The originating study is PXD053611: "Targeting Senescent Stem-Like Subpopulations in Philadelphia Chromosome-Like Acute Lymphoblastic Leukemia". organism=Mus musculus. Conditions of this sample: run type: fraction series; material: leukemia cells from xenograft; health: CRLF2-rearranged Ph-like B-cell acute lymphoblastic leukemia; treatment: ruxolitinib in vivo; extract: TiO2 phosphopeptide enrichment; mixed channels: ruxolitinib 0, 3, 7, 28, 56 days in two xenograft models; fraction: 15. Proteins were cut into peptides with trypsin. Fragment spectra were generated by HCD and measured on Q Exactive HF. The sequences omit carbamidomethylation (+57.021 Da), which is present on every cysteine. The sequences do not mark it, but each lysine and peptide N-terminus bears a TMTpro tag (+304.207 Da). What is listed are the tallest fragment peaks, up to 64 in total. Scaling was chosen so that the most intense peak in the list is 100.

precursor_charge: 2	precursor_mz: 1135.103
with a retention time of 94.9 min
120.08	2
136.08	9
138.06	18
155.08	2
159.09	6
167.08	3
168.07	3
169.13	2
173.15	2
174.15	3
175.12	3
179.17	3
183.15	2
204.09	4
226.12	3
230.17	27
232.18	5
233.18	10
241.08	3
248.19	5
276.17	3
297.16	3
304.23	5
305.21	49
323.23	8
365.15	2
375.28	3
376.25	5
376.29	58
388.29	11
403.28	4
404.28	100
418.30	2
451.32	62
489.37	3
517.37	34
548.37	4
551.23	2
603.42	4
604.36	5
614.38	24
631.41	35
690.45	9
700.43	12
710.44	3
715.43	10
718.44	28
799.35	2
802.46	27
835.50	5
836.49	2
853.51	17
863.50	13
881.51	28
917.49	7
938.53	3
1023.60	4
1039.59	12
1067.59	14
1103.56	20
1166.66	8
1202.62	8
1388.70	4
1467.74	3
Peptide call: VLNSYWVGEDSTYK
P(correct): 99%
Chemical formula: C92[13C]14H159N19[15N]4O31; Theoretical neutral mass: 2268.1923 Da; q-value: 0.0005; Protein match: Large ribosomal subunit protein eL15 (Rpl15, Q9CZM2); Protein's organism: Mus musculus; Observed mass: 2268.191 Da; Stretches of unproven order: G8-E9
Marked peaks:
mz,ion
404.28,b1
451.32,y1
376.29,a1
305.21,intact tag
631.41,b3
517.37,b2
881.51,b5
718.44,b4
802.46,y4
614.38,y2
1103.56,y7
853.51,a5
1067.59,b6
863.50,b5-H2O
1039.59,a6
700.43,b4-H2O
715.43,y3
136.08,Y immonium
690.45,a4
1166.66,b7
1202.62,y8
917.49,y5
159.09,W immonium
1388.70,y9
603.42,a3
1467.74,b10
489.37,a2
365.15,int(NSY)
551.23,int(NSYW)